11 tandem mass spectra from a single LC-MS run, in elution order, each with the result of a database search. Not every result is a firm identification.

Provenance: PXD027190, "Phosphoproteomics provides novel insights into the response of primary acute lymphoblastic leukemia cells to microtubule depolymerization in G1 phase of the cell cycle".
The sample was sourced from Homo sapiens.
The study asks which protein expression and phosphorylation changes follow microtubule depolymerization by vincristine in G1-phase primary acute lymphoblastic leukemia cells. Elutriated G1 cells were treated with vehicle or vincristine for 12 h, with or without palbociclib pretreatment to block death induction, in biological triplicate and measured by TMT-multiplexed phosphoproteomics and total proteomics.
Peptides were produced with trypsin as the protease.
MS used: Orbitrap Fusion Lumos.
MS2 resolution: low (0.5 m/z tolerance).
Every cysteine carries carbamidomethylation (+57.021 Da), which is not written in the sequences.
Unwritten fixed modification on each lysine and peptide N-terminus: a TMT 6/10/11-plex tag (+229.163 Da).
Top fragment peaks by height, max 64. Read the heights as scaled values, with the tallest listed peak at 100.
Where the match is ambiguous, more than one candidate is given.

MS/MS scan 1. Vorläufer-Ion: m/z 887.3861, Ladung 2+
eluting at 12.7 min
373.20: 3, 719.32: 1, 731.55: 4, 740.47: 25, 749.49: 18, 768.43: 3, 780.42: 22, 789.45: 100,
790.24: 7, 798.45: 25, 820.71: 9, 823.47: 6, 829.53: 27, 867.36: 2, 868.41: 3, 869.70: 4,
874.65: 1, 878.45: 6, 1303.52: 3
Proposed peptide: RS[Phospho]SLSS[Phospho]RGT[Phospho]PTR
Reliability: very weak, 10%
Other possibilities: RS[Phospho]SLS[Phospho]SRGT[Phospho]PTR, very weak, 10%; RS[Phospho]S[Phospho]LSSRGT[Phospho]PTR, very weak, 10%; RSS[Phospho]LSS[Phospho]RGT[Phospho]PTR, very weak, 10%
The doubt is over which residue is modified.
Assigned peaks, assuming the first:
  373.20 y3
  749.49 y6-H2O
  823.47 b5-NH3
  1303.52 b9-H3PO4
  878.45 precursor-H2O 2+

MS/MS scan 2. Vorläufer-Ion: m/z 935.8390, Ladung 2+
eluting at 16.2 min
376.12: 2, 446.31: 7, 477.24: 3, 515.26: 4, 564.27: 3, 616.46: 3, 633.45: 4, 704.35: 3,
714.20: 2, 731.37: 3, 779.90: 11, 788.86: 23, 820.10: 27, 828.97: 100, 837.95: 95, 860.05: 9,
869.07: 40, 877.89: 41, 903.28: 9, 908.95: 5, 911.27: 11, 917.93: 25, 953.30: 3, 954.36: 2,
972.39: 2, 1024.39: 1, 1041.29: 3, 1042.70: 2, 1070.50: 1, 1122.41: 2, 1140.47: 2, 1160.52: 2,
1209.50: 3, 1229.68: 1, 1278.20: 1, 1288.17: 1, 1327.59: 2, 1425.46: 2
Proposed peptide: TDS[Phospho]TSS[Phospho]TAS[Phospho]STSNR
Reliability: moderate, 65%
Other possibilities: TDS[Phospho]TS[Phospho]STAS[Phospho]STSNR, very weak, 10%
The doubt is over which residue is modified.
Assigned peaks, assuming the first:
  376.12 y3
  477.24 y4
  564.27 y5
  731.37 y6
  903.28 y8
  446.31 b2
  633.45 y6-H3PO4
  704.35 y7-H3PO4
  972.39 y9-H3PO4
  1160.52 y11-H3PO4
  1327.59 y12-H3PO4
  515.26 b3-H3PO4
  616.46 b4-H3PO4
  1122.41 b8-H2O
  1209.50 b9-H3PO4
  1041.29 a7

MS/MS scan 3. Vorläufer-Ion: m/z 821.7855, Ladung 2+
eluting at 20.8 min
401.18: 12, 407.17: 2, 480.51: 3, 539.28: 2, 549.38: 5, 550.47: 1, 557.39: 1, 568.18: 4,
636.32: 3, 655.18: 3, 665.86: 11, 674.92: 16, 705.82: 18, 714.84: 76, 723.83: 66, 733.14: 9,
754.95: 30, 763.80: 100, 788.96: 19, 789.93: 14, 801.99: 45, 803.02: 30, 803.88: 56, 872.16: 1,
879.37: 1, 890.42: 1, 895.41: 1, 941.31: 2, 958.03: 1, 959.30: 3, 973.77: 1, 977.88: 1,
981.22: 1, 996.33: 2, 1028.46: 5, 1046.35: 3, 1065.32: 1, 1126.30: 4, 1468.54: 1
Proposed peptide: SYS[Phospho]SS[Phospho]SSS[Phospho]PER
Reliability: weak, 50%
Other possibilities: SYS[Phospho]SSS[Phospho]SS[Phospho]PER, very weak, 25%; S[Phospho]YSSS[Phospho]SSS[Phospho]PER, very weak, 5%
The doubt is over which residue is modified.
Assigned peaks, assuming the first:
  401.18 y3
  568.18 y4
  655.18 y5
  480.51 b2
  557.39 y5-H3PO4
  1065.32 y9-H3PO4
  549.38 b3-H3PO4
  636.32 b4-H3PO4
  890.42 b6-H3PO4
  550.47 b3-H3PO4 iso1

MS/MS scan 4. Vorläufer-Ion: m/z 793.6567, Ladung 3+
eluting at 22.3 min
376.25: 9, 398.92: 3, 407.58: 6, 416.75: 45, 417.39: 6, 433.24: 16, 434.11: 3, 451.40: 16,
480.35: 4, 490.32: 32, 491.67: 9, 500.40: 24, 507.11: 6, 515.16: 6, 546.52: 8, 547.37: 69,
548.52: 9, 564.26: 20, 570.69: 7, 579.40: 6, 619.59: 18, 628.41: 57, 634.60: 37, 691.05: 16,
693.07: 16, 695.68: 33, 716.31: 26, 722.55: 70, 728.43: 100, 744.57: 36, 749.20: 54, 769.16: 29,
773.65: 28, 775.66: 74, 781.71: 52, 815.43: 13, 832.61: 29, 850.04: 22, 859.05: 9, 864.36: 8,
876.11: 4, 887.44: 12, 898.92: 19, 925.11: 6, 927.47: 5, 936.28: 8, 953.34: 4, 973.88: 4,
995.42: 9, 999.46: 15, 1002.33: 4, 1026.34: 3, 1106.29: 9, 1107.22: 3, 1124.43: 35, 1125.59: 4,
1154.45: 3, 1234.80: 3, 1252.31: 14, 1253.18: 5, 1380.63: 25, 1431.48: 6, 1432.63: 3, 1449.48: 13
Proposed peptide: SQS[Phospho]S[Phospho]DTEQQS[Phospho]PTSGGGK
Reliability: very weak, 35%
Other possibilities: S[Phospho]QS[Phospho]SDTEQQS[Phospho]PTSGGGK, very weak, 20%; S[Phospho]QSS[Phospho]DTEQQS[Phospho]PTSGGGK, very weak, 20%; SQS[Phospho]SDT[Phospho]EQQS[Phospho]PTSGGGK, very weak, 10%
The doubt is over which residue is modified.
Assigned peaks, assuming the first:
  376.25 y1
  433.24 y2
  490.32 y3
  547.37 y4
  634.60 y5
  832.61 y7
  416.75 y7 2+
  999.46 y8
  500.40 y8 2+
  564.26 y9 2+
  628.41 y10 2+
  693.07 y11 2+
  995.42 b6
  1124.43 b7
  1252.31 b8
  1380.63 b9
  691.05 b9 2+
  973.88 b15 2+
  1002.33 b16 2+
  815.43 y7-NH3
  451.40 y8-H3PO4 2+
  579.40 y10-H3PO4 2+
  1026.34 b7-H3PO4
  1106.29 b7-H2O
  1154.45 b8-H3PO4
  1449.48 b10-H3PO4
  864.36 b12-H2O 2+
  936.28 b14-H2O 2+
  925.11 b15-H3PO4 2+
  953.34 b16-H3PO4 2+
  417.39 a2
  434.11 y2 iso1
  548.52 y4 iso1
  1107.22 b7-H2O iso1
  1125.59 b7 iso1
  1253.18 b8 iso1

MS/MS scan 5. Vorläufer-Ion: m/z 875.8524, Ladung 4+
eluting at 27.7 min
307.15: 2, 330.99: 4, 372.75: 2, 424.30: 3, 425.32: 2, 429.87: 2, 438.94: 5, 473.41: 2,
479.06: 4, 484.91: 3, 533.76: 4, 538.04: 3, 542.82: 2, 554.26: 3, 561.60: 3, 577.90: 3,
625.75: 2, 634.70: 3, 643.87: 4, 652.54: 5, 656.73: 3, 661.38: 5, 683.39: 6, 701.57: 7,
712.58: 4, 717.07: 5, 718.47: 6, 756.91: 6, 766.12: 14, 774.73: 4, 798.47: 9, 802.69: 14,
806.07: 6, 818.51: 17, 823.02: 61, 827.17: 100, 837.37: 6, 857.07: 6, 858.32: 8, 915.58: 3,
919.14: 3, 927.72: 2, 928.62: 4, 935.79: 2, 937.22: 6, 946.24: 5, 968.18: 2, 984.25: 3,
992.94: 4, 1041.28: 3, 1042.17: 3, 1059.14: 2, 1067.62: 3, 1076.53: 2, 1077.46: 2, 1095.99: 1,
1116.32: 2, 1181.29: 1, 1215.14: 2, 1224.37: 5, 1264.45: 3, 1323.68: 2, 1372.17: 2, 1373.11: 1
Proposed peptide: no peptide assigned

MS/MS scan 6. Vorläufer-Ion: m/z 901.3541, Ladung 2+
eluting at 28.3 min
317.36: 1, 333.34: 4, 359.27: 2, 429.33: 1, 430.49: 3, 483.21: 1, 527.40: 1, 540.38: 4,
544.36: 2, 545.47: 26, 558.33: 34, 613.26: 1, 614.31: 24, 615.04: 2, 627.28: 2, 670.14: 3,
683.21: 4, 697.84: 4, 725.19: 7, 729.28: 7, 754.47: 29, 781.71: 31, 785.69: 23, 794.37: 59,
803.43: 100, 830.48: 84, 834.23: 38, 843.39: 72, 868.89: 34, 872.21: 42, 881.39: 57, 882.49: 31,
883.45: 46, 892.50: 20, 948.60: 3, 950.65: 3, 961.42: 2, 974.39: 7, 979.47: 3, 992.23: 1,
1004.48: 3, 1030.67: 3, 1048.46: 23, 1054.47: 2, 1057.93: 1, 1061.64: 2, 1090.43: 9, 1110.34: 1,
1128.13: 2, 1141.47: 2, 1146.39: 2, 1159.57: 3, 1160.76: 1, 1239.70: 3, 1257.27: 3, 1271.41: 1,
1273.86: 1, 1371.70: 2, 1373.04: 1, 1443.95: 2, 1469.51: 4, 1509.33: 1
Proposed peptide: SLDS[Phospho]PTS[Phospho]S[Phospho]PGAGTR
Reliability: weak, 50%
Other possibilities: SLDS[Phospho]PT[Phospho]SS[Phospho]PGAGTR, weak, 45%
The doubt is over which residue is modified.
Assigned peaks, assuming the first:
  333.34 y3
  558.33 y6
  725.19 y7
  1090.43 y10
  1257.27 y11
  430.49 b2
  545.47 b3
  1469.51 b11
  540.38 y6-H2O
  627.28 y7-H3PO4
  794.37 y8-H3PO4
  1159.57 y11-H3PO4
  614.31 b4-H3PO4
  979.47 b7-H3PO4
  1146.39 b8-H3PO4
  1371.70 b11-H3PO4
  1160.76 y11-H3PO4 iso1

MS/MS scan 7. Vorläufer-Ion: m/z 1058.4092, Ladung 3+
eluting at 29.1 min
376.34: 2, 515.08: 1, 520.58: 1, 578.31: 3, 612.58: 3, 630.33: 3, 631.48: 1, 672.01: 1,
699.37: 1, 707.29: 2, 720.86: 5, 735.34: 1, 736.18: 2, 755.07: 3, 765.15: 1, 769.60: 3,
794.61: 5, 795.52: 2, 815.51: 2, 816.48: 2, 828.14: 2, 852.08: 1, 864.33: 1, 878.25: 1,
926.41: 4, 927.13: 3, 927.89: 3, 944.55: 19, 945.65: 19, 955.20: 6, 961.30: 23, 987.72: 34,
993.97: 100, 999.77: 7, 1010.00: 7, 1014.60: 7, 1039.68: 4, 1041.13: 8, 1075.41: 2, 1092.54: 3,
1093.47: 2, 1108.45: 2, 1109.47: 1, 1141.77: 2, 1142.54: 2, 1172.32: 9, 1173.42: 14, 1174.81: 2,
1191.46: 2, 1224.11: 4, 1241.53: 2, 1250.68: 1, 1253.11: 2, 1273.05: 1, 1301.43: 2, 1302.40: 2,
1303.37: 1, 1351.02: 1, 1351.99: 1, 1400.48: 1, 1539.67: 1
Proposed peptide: ERDS[Phospho]ELS[Phospho]DTDS[Phospho]GCCLGQSESDK
Reliability: weak, 45%
Other possibilities: ERDS[Phospho]ELSDT[Phospho]DS[Phospho]GCCLGQSESDK, very weak, 25%; ERDS[Phospho]ELS[Phospho]DT[Phospho]DSGCCLGQSESDK, very weak, 20%
The doubt is over which residue is modified.
Assigned peaks, assuming the first:
  376.34 y1
  578.31 y3
  1092.54 y8
  927.13 y14 2+
  630.33 b3
  926.41 b5
  961.30 b13 2+
  1075.41 y17-H3PO4 2+
  699.37 b4-H3PO4
  1108.45 b7-H3PO4
  1141.77 b17-H3PO4 2+
  631.48 b3 iso1
  1093.47 y8 iso1
  1109.47 b7-H3PO4 iso1

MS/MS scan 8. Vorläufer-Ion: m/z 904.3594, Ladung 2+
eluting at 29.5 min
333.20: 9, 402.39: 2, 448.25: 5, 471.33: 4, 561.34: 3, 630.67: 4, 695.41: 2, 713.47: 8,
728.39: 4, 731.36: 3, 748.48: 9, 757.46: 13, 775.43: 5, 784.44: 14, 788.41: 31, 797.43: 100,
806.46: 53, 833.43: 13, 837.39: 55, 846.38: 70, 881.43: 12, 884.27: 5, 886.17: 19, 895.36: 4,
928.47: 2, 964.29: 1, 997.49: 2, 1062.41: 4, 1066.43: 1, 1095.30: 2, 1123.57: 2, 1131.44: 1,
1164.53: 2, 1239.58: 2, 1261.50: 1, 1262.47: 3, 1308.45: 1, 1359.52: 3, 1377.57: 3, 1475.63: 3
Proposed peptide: TAS[Phospho]GSS[Phospho]VTS[Phospho]LDGTR
Reliability: weak, 55%
Other possibilities: TAS[Phospho]GSS[Phospho]VT[Phospho]SLDGTR, very weak, 15%; TASGS[Phospho]S[Phospho]VTS[Phospho]LDGTR, very weak, 5%; T[Phospho]ASGSS[Phospho]VTS[Phospho]LDGTR, very weak, 5%
The doubt is over which residue is modified.
Assigned peaks, assuming the first:
  333.20 y3
  448.25 y4
  561.34 y5
  728.39 y6
  928.47 y8
  402.39 b2
  713.47 b5
  1475.63 b11
  731.36 y7-H3PO4
  997.49 y9-H3PO4
  1164.53 y10-H2O
  1308.45 y12-H3PO4
  471.33 b3-H3PO4
  695.41 b5-H2O
  881.43 b7-H3PO4
  1062.41 b8-H2O
  1262.47 b10-H3PO4
  1377.57 b11-H3PO4
  895.36 precursor-H2O 2+

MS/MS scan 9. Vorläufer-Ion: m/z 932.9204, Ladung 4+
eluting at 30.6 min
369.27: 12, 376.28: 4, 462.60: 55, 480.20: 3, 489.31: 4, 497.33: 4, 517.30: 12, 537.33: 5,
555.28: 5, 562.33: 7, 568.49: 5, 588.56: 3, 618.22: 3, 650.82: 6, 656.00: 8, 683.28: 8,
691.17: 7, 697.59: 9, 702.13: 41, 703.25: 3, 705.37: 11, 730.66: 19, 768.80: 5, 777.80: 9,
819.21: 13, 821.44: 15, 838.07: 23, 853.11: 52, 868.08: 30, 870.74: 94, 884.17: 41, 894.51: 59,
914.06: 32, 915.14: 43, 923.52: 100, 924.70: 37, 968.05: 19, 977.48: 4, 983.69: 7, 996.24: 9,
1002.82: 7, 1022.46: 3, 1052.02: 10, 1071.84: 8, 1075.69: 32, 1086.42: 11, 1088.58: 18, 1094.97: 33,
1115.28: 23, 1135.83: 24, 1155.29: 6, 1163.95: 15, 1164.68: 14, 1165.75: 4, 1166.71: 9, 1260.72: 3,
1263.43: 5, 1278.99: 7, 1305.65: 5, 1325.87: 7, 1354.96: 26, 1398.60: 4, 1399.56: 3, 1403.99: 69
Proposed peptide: GTEPS[Phospho]PGGT[Phospho]PQPSRPVS[Phospho]PAGPPEGVPEEAQPPR
Reliability: strong, 85%
Other possibilities: GTEPS[Phospho]PGGT[Phospho]PQPS[Phospho]RPVSPAGPPEGVPEEAQPPR, very weak, 5%
The doubt is over which residue is modified.
Modifications: phosphorylation on S5, phosphorylation on T9 and phosphorylation on S17
Assigned peaks, assuming the first:
  369.27 y3
  497.33 y4
  568.49 y5
  697.59 y6
  923.52 y8
  1022.46 y9
  1305.65 y12
  702.13 y13 2+
  730.66 y14 2+
  996.24 y19 2+
  777.80 y22 3+
  853.11 y24 3+
  983.69 y28 3+
  517.30 b3
  1398.60 b11
  968.05 b16 2+
  1135.83 b19 2+
  1325.87 b23 2+
  1403.99 b25 2+
  480.20 y4-NH3
  683.28 b5-H3PO4
  894.51 b8-H3PO4
  1002.82 b17-H3PO4 2+
  1086.42 b19-H3PO4 2+
  1115.28 b20-H3PO4 2+
  1354.96 b25-H3PO4 2+
  489.31 a3
  1163.95 b20 2+ or b21-H3PO4 2+
  924.70 y8 iso1
  1399.56 b11 iso1

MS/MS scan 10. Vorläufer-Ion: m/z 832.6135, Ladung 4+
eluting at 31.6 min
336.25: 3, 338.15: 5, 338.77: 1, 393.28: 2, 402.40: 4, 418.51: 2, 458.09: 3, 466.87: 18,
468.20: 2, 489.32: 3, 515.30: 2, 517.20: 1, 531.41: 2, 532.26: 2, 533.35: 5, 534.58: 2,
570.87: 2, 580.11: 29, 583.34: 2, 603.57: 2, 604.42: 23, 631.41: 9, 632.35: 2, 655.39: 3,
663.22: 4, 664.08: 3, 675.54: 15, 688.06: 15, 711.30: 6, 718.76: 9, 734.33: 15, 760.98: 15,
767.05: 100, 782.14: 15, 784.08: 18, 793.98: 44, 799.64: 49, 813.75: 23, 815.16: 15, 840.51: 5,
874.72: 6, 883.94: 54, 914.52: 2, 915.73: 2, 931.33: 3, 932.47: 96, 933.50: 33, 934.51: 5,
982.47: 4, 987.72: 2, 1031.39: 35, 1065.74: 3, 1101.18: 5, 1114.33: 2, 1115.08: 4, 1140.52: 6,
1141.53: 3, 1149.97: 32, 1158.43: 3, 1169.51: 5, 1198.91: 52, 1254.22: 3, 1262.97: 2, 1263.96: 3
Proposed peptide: TSADAQEPAS[Phospho]PVVS[Phospho]PQQSPPTS[Phospho]PHTWR
Reliability: weak, 40%
Other possibilities: TSADAQEPAS[Phospho]PVVSPQQS[Phospho]PPTS[Phospho]PHTWR, very weak, 30%; TSADAQEPAS[Phospho]PVVS[Phospho]PQQSPPTSPHT[Phospho]WR, very weak, 10%; TSADAQEPAS[Phospho]PVVSPQQS[Phospho]PPTSPHT[Phospho]WR, very weak, 5%
The doubt is over which residue is modified.
Assigned peaks, assuming the first:
  1158.43 y9
  580.11 y9 2+
  1031.39 y17 2+
  1149.97 y19 2+
  1198.91 y20 2+
  418.51 b2
  489.32 b3
  604.42 b4
  675.54 b5
  932.47 b7
  466.87 b7 2+
  782.14 b13 2+
  1140.52 y9-H2O
  1065.74 y18-H3PO4 2+
  1101.18 y19-H3PO4 2+
  1169.51 b10-H3PO4
  767.05 y19 3+ or y20-H3PO4 3+
  799.64 y20 3+ or y13 2+
  933.50 b7 iso1

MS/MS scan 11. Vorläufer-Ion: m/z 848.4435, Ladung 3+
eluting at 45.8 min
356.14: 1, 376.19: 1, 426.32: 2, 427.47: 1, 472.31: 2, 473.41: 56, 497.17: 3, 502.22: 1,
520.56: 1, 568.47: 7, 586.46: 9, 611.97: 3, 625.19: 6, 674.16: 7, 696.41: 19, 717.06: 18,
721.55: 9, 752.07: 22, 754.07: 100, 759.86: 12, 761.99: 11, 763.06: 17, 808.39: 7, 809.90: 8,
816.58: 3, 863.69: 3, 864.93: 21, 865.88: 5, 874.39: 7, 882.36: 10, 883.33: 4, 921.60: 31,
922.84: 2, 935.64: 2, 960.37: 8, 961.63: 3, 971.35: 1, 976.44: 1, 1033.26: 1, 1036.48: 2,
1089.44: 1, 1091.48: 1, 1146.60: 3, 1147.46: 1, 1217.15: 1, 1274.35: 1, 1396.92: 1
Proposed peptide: APRSHT[Phospho]LLS[Phospho]PS[Phospho]PKPK
Reliability: weak, 40%
Other possibilities: APRS[Phospho]HT[Phospho]LLS[Phospho]PSPKPK, very weak, 20%; APRS[Phospho]HTLLS[Phospho]PS[Phospho]PKPK, very weak, 15%; APRS[Phospho]HT[Phospho]LLSPS[Phospho]PKPK, very weak, 10%
The doubt is over which residue is modified.
Assigned peaks, assuming the first:
  473.41 y2
  1036.48 b13 2+
  874.39 y10-H2O 2+
  759.86 b11-H3PO4 2+
  808.39 b12-H3PO4 2+